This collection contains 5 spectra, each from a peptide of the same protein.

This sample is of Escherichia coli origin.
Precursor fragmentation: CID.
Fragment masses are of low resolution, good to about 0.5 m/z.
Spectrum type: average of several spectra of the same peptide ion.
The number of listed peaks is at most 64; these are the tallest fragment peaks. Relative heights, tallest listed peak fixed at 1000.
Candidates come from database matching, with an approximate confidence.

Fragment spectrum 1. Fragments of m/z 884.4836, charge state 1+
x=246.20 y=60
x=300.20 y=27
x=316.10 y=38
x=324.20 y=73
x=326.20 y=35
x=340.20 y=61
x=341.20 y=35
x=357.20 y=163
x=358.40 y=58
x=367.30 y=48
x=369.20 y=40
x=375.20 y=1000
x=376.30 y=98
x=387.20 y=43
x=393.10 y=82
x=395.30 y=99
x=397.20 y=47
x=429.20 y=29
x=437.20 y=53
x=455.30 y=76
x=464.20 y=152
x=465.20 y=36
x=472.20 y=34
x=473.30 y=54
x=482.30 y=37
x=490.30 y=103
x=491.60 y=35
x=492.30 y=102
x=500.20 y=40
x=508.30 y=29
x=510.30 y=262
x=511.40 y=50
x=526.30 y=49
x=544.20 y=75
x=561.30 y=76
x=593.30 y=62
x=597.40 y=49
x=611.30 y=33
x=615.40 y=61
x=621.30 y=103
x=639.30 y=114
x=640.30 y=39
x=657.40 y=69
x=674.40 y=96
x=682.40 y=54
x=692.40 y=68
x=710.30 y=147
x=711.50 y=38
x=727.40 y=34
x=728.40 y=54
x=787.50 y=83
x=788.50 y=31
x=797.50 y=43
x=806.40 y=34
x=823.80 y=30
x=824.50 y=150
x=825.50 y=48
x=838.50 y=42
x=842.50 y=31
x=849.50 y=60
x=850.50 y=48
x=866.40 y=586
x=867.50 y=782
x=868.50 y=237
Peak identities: 375.20: y3 +EAR, 490.30: y4 +D, 674.40: y6 +IA, 787.50: y7 +I, 395.30: b4, 510.30: b5 +D, 639.30: b6 +E, 710.30: b7 +A, 357.20: y3-H2O, 492.30: b5-H2O, 621.30: b6-H2O, 866.40: precursor-H2O, 867.50: precursor-NH3, 358.40: y3-H2O isotope, 376.30: y3 isotope, 511.40: b5 isotope, 640.30: b6 isotope, 788.50: y7 isotope
First choice: PIIADEAR, probability 99%

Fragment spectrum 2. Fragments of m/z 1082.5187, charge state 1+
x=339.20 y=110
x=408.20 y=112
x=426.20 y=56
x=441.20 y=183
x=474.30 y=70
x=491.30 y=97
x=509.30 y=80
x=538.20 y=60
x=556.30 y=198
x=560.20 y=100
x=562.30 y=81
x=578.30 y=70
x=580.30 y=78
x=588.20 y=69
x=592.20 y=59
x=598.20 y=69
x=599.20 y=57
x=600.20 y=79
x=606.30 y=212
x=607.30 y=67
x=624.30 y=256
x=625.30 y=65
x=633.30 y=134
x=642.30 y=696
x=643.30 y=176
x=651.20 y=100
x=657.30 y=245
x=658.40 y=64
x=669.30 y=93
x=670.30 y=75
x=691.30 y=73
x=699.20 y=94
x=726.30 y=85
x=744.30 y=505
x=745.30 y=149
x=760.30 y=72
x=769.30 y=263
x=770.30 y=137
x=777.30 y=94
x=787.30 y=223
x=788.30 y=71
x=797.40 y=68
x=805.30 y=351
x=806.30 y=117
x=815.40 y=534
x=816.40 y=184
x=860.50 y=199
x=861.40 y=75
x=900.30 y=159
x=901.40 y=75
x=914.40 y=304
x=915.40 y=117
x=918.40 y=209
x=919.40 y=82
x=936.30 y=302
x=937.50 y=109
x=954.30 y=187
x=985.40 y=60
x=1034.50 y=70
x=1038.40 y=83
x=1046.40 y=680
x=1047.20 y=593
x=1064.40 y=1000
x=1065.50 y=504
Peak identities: 441.20: y3 +YMK, 556.30: y4 +D, 657.30: y5 +T, 744.30: y6 +S, 815.40: y7 +A, 914.40: y8 +V, 339.20: b4, 642.30: b7 +STD, 805.30: b8 +Y, 936.30: b9 +M, 726.30: y6-H2O, 408.20: b5-H2O, 509.30: b6-H2O, 624.30: b7-H2O, 787.30: b8-H2O, 918.40: b9-H2O, 777.30: a8, 1064.40: precursor-H2O, 625.30: b7-H2O isotope, 643.30: b7 isotope, 658.40: y5 isotope, 745.30: y6 isotope, 788.30: b8-H2O isotope, 806.30: b8 isotope, 816.40: y7 isotope, 915.40: y8 isotope, 919.40: b9-H2O isotope
First choice: PAVASTDYMK, probability 99%

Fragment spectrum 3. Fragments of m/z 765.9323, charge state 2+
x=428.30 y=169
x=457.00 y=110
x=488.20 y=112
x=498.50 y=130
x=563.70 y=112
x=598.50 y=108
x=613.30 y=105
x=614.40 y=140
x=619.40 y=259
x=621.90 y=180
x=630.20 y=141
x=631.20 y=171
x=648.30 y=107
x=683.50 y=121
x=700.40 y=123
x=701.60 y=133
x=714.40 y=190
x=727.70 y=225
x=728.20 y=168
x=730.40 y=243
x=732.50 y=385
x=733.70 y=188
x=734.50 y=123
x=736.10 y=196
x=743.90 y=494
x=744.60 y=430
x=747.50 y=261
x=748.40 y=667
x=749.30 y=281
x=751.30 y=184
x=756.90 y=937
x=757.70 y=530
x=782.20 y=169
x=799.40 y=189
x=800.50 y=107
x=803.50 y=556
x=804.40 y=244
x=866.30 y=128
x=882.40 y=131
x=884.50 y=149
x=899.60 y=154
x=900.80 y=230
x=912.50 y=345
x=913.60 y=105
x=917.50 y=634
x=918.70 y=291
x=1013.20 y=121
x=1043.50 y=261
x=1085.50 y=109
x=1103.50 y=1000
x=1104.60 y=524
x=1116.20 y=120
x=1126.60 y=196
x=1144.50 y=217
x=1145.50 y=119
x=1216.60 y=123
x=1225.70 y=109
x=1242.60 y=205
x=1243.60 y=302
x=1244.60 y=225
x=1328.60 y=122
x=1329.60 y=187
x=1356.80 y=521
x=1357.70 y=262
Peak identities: 488.20: y4, 619.40: y5 +M, 732.50: y6 +I, 803.50: y7 +A, 917.50: y8 +N, 1103.50: y9 +W, 428.30: b4, 614.40: b5 +W, 728.20: b6 +N, 799.40: b7 +A, 912.50: b8 +I, 1043.50: b9 +M, 1144.50: b10 +T, 1243.60: b11 +V, 1356.80: b12 +L, 714.40: y6-H2O, 1126.60: b10-H2O, 1225.70: b11-H2O, 756.90: precursor-H2O++, 800.50: b7 isotope, 804.40: y7 isotope, 913.60: b8 isotope, 1104.60: y9 isotope, 1145.50: b10 isotope, 1244.60: b11 isotope, 1357.70: b12 isotope
First choice: SAIRWNAIMTVLR, probability 99%

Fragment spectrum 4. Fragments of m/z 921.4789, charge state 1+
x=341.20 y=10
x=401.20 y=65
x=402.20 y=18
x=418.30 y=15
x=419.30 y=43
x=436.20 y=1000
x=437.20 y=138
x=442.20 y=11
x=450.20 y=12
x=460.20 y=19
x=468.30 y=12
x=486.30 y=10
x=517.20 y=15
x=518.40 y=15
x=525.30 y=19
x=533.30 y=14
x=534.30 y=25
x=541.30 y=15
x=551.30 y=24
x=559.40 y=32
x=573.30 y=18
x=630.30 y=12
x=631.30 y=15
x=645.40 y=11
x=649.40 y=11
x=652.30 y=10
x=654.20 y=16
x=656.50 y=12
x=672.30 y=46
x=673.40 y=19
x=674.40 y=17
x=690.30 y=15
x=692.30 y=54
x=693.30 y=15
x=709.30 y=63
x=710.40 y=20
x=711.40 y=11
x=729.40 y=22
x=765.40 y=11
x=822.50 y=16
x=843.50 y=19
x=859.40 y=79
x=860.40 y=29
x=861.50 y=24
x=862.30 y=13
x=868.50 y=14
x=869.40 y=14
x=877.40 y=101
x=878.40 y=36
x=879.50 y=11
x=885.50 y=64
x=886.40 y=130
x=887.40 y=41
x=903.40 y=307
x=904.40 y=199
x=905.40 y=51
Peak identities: 436.20: y4, 709.30: y7 +GTD, 672.30: b7-H2O, 729.40: b8-H2O, 903.40: precursor-H2O, 437.20: y4 isotope, 673.40: b7-H2O isotope, 710.40: y7 isotope
First choice: VLGTDGFGR, probability 99%

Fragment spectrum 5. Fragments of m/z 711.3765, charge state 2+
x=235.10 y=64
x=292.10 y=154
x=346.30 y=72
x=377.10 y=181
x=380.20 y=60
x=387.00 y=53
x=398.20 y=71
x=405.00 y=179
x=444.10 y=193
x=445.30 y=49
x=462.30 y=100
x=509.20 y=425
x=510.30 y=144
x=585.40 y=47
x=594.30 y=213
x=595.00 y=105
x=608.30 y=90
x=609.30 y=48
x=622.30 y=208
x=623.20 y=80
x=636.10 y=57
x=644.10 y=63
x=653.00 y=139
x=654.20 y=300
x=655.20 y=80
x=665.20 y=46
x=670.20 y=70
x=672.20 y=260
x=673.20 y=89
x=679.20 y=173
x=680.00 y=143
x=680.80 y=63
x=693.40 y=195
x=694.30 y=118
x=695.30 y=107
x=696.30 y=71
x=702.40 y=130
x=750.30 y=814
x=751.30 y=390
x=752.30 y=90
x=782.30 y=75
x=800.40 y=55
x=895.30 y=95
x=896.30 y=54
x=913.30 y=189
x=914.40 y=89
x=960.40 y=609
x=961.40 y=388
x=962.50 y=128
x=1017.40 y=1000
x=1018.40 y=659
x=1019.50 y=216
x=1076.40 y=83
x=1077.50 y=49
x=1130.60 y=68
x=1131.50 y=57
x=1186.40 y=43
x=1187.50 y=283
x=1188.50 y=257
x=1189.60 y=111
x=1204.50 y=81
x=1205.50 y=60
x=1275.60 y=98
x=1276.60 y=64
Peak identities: 346.30: y3 +QAK, 509.20: y4 +Y, 622.30: y5 +I, 693.40: y6 +A, 750.30: y7 +G, 960.40: y9 +PI, 1017.40: y10 +G, 1130.60: y11 +L, 1187.50: y12 +G, 594.30: y12++, 235.10: b2 +SM(ox), 292.10: b3 +G, 405.00: b4 +L, 462.30: b5 +G, 672.20: b7 +PI, 800.40: b9 +GA, 913.30: b10 +I, 1076.40: b11 +Y, 1204.50: b12 +Q, 1275.60: b13 +A, 387.00: b4-H2O, 444.10: b5-H2O, 654.20: b7-H2O, 782.30: b9-H2O, 895.30: b10-H2O, 1186.40: b12-H2O, 377.10: a4, 702.40: precursor-H2O++, 445.30: b5-H2O isotope, 510.30: y4 isotope, 623.20: y5 isotope, 655.20: b7-H2O isotope, 673.20: b7 isotope, 751.30: y7 isotope, 896.30: b10-H2O isotope, 914.40: b10 isotope, 961.40: y9 isotope, 1018.40: y10 isotope, 1077.50: b11 isotope, 1131.50: y11 isotope, 1188.50: y12 isotope, 1205.50: b12 isotope, 1276.60: b13 isotope
First choice: SM(ox)GLGPIGAIYQAK, probability 99%

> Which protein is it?
Pyruvate dehydrogenase E1 component (aceE, P0AFG8).

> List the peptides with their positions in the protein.
SAIRWNAIMTVLR (84-96), SMGLGPIGAIYQAK (194-207), PIIADEAR (518-525), PAVASTDYMK (797-806), VLGTDGFGR (823-831).

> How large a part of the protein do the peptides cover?
54 of 887 amino acid residues (6%).